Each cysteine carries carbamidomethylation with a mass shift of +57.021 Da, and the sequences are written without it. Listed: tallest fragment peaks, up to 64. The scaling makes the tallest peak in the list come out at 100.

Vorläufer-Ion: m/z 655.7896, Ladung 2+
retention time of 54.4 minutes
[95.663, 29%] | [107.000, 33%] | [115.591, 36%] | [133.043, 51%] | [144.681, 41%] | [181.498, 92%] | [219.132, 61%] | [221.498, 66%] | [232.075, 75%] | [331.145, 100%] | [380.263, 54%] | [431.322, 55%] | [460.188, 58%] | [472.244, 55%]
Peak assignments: 219.132 y2 | 232.075 b2 | 331.145 b3 | 460.188 b4 | 133.043 a1
Interpretation: CAVEISSCGQLS
Certainty: high, 90%
Molecular formula: C51H87N15O21S2
Protein match: peptidylprolyl isomerase (TGME49_205700, S8F5I7)
Position in protein: 337-348
Order not fixed by the main ion series: C1-A2, I5-Q10, L11-S12

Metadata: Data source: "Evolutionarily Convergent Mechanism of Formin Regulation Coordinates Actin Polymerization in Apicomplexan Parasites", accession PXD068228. Sample: Toxoplasma gondii ME49. The sample: strain: ME49; extract: in-gel tryptic digest. Digestion protease: trypsin. Instrument = Orbitrap Eclipse.